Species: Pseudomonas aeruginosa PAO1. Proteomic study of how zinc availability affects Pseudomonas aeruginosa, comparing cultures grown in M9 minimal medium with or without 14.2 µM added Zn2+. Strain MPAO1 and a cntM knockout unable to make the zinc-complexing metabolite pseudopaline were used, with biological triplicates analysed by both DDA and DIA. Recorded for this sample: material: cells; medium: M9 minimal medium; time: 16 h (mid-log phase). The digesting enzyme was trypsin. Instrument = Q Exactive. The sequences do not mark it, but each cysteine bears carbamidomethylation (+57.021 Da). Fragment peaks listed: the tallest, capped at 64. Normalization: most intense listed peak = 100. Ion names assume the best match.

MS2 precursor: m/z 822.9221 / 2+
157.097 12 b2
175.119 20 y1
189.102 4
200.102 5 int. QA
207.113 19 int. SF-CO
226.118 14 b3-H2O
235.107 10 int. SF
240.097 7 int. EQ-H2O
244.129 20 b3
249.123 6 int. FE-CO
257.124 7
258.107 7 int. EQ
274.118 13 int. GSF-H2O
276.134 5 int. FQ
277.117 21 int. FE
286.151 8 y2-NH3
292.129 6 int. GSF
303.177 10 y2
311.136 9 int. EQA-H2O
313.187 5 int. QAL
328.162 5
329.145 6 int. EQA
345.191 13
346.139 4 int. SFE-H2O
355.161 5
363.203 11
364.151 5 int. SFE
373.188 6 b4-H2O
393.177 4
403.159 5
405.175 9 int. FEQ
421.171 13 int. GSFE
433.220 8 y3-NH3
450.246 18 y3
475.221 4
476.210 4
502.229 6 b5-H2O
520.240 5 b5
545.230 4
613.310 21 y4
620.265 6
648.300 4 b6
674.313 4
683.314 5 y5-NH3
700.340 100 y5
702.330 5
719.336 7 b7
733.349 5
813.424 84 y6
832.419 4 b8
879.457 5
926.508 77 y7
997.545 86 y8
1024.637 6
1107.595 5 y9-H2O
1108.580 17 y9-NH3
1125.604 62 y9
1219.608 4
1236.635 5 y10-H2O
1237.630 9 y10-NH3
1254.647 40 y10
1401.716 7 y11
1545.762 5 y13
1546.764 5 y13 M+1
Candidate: VGSFEQALISYFQR (99%)
Modified residues: none
Monoisotopic mass: 1643.8308 Da
Precursor error: -0.7 ppm
Share of listed intensity explained: 89%
Bonds covered: 13 of 13
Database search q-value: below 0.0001
Protein: ATP synthase subunit alpha (atpA, Q9HT18)
Residues: 465-478
Protein's organism: Pseudomonas aeruginosa
Observed mass: 1643.830 Da
Order not fixed by the main ion series: none